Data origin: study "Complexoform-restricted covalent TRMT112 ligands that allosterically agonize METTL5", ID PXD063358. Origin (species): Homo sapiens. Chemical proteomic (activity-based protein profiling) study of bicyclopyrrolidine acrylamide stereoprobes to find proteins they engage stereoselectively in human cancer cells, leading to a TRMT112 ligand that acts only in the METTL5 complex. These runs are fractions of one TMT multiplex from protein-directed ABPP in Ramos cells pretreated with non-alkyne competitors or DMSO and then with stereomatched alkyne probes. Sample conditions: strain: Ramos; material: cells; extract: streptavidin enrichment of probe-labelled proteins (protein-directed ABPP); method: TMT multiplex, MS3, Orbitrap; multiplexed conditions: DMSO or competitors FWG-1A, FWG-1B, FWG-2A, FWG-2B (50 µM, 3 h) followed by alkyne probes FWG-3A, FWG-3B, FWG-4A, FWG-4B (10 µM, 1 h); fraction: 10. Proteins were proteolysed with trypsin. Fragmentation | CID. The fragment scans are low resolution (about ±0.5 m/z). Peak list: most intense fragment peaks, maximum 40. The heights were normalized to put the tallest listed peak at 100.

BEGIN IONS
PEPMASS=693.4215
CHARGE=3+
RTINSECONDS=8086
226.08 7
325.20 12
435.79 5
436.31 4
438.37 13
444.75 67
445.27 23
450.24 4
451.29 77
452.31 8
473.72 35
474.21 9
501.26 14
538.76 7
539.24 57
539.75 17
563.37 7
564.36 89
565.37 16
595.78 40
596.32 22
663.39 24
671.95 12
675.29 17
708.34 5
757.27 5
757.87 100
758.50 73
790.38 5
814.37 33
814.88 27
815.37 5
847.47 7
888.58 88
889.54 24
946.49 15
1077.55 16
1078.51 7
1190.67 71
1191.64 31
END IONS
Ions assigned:
451.29	y1 +K[TMTpro]
226.08	y1++
564.36	y2 +L
663.39	y3 +V
888.58	y5 +PQ
444.75	y5++
501.26	y6++ +L
790.38	b5
847.47	b6 +G
946.49	b7 +V
473.72	b7++
1077.55	b8 +M
539.24	b8++
1190.67	b9 +L
595.78	b9++
708.34	b11++ +PQ
757.87	b12++ +V
814.37	b13++ +L
452.31	y1 isotope
565.37	y2 isotope
889.54	y5 isotope
1078.51	b8 isotope
1191.64	b9 isotope
Top candidate: [TMTpro]-LSDGIGVMLPQVLK[TMTpro] (confidence 99%)
Elemental formula: C82[13C]14H166N18[15N]4O25S
Theoretical neutral mass: 2077.2466 Da
Precursor mass error: -1.9 ppm
Bonds covered: 8 of 13
Protein: DNA mismatch repair protein Msh6 (MSH6, P52701)
Species: Homo sapiens
Stretches of unproven order: L1-I5, P10-Q11